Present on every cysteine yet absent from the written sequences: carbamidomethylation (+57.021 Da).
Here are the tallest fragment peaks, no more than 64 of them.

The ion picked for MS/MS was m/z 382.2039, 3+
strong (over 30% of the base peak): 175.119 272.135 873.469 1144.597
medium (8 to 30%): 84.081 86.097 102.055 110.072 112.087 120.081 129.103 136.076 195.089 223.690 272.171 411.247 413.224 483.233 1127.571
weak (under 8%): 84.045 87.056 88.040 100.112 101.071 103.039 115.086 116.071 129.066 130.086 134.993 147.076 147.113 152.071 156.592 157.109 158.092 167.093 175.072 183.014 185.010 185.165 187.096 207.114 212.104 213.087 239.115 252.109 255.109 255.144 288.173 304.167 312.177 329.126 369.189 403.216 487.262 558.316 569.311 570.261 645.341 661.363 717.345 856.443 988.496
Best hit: RDPNSFRPR (0.99)
Chemical formula: C48H77N19O14; Mass error: +0.1 ppm; Explained intensity: 63%; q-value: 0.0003; From protein: Translation initiation factor RLI1 (RLI1, Q03195); Position in protein: 574-582; Stretches of unproven order: F6-R7
Fragment annotation: 175.12: y_1 +R; 272.17: y_2 +P; 288.17: y_4^2+ +FR; 873.47: y_7 +PNS; 988.50: y_8 +D; 272.14: b_2 +RD; 369.19: b_3 +P; 483.23: b_4 +N; 570.26: b_5 +S; 157.11: y_1-H2O; 158.09: y_1-NH3; 255.14: y_2-NH3; 411.25: y_3-NH3; 558.32: y_4-NH3; 645.34: y_5-NH3; 856.44: y_7-NH3; 255.11: b_2-NH3; 1144.60: precursor; 212.10: internal-PN; 213.09: internal-DP; 87.06: imm. N; 88.04: imm. D; 112.09: imm. R-NH3; 120.08: imm. F

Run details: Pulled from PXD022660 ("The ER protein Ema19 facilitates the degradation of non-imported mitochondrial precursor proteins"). The study's record names Chlamydomonas reinhardtii and Saccharomyces cerevisiae. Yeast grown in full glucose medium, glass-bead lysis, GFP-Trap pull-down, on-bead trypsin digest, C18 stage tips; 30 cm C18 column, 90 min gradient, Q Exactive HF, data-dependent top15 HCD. Recorded for this sample: material: cell lysate; medium: full medium with 2% glucose; extract: GFP-Trap co-immunoprecipitation, on-bead tryptic digest. The proteins were cleaved with trypsin. Which instrument? Q Exactive HF. Where isotope peaks gave a fragment's charge, it was converted to its singly charged m/z.